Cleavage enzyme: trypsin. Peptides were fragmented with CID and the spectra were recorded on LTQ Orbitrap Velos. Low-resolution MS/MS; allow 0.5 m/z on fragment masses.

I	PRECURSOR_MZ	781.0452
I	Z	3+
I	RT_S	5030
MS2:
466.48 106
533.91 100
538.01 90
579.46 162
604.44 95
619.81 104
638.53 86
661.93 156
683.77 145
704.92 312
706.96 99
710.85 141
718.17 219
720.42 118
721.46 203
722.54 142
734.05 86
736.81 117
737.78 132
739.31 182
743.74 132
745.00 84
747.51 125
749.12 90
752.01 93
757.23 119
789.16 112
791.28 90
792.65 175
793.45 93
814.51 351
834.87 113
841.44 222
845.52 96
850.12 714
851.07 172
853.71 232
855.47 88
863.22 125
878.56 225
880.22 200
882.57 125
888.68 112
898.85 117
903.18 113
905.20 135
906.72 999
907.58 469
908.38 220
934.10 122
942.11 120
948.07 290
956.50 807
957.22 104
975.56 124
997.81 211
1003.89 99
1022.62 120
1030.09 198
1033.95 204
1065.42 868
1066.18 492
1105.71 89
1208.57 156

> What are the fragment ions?
y5 at 604.44, y12^2 at 721.46, y14^2 +AA at 792.65, y15^2 +D at 850.12, y16^2 +L at 906.72, y19^2 +AM[Oxidation]V at 1065.42, b11^2 at 579.46, b13^2 +YN at 718.17, b17^2 at 934.10, b9-H2O at 882.57

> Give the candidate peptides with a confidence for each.
LVAM[Oxidation]VLDAATRYNGMDETAQR
ID confidence: confident

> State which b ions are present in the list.
b11, b13 and b17.